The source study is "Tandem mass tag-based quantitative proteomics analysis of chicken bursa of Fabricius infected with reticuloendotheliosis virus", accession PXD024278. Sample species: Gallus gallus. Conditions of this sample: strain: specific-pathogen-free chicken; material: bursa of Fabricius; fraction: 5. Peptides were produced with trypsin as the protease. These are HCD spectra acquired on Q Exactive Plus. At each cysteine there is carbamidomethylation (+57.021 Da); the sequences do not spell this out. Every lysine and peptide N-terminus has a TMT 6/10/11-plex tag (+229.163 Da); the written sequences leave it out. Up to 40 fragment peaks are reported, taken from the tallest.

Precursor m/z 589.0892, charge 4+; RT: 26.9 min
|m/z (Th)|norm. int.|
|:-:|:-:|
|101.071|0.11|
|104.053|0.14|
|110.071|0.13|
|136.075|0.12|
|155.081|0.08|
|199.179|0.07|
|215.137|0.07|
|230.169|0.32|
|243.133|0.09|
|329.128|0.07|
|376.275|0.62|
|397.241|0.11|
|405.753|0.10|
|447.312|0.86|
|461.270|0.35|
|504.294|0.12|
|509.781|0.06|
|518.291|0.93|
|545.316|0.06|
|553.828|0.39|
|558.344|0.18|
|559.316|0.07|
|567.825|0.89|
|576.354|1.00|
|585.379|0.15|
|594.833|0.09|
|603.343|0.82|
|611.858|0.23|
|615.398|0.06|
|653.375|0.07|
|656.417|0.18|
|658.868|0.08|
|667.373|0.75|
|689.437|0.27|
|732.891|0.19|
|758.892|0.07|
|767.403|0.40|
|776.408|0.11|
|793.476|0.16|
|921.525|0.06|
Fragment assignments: 101.071 is Imm-Q | 104.053 is Imm-M | 110.071 is Imm-H | 215.137 is LE-CO internal | 230.169 is intact tag | 243.133 is LE internal | 376.275 is y1 | 397.241 is b5^2+ | 447.312 is y2 | 461.270 is b6^2+ | 509.781 is b7-NH3^2+ | 518.291 is b7^2+ | 558.344 is y3-H2O | 559.316 is b8-NH3^2+ | 567.825 is b8^2+ | 576.354 is y3 | 585.379 is b3 | 594.833 is b9-NH3^2+ | 603.343 is b9^2+ | 656.417 is b4 | 667.373 is b10^2+ | 689.437 is y4 | 732.891 is b11^2+ | 767.403 is b12-H2O^2+ | 776.408 is b12^2+ | 793.476 is b5 | 921.525 is b6
ID: ILEAHQNVAQMSLIEAK
How sure: confident, 99%
Error: +1.5 ppm; Intensity explained: 86%; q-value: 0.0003; Protein: FERM domain containing kindlin 2 (FERMT2, A0A1D5PU09); Residues: 579-595; Organism: Gallus gallus; Measured neutral mass: 2352.328 Da; Residues whose order the peaks leave open: I1-E3